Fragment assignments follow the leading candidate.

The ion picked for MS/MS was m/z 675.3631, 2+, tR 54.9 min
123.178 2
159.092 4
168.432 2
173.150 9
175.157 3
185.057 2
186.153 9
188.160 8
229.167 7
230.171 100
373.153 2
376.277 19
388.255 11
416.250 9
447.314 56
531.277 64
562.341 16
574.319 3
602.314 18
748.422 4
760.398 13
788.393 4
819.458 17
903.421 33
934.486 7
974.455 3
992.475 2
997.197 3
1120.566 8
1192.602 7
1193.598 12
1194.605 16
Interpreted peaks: 376.277: y1 | 447.314: y2 | 562.341: y3 | 748.422: y4 | 819.458: y5 | 934.486: y6 | 416.250: b1 | 531.277: b2 | 602.314: b3 | 788.393: b4 | 903.421: b5 | 974.455: b6 | 388.255: a1 | 574.319: a3 | 760.398: a4 | 373.153: internal DAW | 159.092: imm W | 230.171: cleaved tag
Proposed sequence: (+229.16)-WDAWDAK(+229.16)
Probability correct: 99%
Monoisotopic mass: 1348.7181 Da | Backbone bonds with an ion: 6 of 6 | Protein: Acyl-CoA-binding protein (dbi, Q6P5L2) | Observed mass: 1348.712 Da | Order taken from the database: none

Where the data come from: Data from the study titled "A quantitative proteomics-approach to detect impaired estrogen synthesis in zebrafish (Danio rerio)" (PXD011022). Sample from Danio rerio. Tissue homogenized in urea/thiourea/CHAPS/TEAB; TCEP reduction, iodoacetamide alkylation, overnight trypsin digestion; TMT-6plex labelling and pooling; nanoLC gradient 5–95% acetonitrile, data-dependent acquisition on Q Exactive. Recorded for this sample: material: liver; time: 21 days exposure. Peptides were produced with trypsin as the protease. Note that the instrument was Q Exactive.